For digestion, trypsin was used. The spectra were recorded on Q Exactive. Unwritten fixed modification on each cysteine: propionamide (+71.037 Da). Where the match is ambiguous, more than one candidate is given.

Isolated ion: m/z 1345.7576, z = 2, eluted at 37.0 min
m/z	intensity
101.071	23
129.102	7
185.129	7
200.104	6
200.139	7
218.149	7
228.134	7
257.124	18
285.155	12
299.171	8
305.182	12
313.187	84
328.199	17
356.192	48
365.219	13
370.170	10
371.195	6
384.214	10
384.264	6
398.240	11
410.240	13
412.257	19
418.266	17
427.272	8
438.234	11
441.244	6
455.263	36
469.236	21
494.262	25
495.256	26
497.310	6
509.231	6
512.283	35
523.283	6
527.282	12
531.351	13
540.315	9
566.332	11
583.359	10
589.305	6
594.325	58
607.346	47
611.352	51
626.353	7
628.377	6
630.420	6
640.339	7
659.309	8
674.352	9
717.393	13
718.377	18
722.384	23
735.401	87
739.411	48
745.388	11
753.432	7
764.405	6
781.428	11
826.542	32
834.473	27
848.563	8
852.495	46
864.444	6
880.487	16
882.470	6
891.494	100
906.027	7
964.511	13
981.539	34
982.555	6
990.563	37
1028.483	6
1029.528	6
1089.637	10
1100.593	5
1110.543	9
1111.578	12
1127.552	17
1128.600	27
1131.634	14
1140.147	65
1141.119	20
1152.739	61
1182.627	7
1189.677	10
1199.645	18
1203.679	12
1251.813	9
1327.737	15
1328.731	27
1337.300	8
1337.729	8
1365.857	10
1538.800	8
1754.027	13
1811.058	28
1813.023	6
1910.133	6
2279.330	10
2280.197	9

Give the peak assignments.
ion	m/z
y2 +AK	218.15
y3 +S	305.18
y4 +L	418.27
y5 +I	531.35
y6 +V	630.42
y8 +PV	826.54
y11 +PTK	1152.74
y12 +V	1251.81
y13 +N	1365.86
y16 +PYQ	1754.03
y17 +G	1811.06
y17^2	906.03
y18 +V	1910.13
y22^2	1140.15
y23^2 +V	1189.68
b2 +IA	185.13
b3 +Q	313.19
b4 +V	412.26
b8	781.43
b9 +V	880.49
b15	1538.80
b19^2	981.54
y1-H2O	129.10
y2-H2O	200.14
y22-NH3^2	1131.63
b8-NH3	764.41
a4	384.26
a8	753.43
a9	852.50
int(AQV)	299.17
int(PTGN)	370.17
Q immonium	101.07

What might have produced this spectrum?
IAQVPTGNVGPYQNVPTKPVVILSAK - 0.90

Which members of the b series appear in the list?
b2, b3, b4, b8, b9, b15 and b19.

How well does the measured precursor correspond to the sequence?
The calculated m/z comes out at 1345.7656, for an error of -6.0 ppm.